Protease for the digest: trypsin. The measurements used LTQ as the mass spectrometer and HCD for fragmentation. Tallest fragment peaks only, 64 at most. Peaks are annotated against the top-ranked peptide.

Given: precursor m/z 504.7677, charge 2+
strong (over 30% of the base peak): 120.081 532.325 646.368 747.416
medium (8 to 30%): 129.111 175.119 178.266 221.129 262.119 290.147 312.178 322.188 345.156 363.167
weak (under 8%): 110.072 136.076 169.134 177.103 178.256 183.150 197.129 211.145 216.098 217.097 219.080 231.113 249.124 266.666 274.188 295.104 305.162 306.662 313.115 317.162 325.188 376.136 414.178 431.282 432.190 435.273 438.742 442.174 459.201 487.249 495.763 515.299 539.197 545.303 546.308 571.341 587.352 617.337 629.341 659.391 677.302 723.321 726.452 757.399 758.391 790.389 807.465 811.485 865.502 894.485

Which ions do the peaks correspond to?
175.119 -> y1 | 322.188 -> y2 | 435.273 -> y3 | 532.325 -> y4 | 266.666 -> y4^2 | 646.368 -> y5 | 747.416 -> y6 | 894.485 -> y7 | 262.119 -> b3 | 363.167 -> b4 | 305.162 -> y2-17 | 515.299 -> y4-17 | 629.341 -> y5-17 | 438.742 -> y7-18^2 | 345.156 -> b4-18 | 459.201 -> b5-18 | 495.763 -> precursor-18^2 | 183.150 -> int(PL-28) | 211.145 -> int(PL) | 216.098 -> int(TN) | 221.129 -> int(FT-28) | 231.113 -> int(FT-18) | 249.124 -> int(FT) | 325.188 -> int(NPL) | 120.081 -> immonium F

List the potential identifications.
GGFTNPLFR
Certainty: 99%

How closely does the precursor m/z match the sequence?
The deviation from the calculated m/z of 504.7667 is +2.0 ppm.

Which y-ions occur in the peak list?
y1, y2, y3, y4, y5, y6 and y7.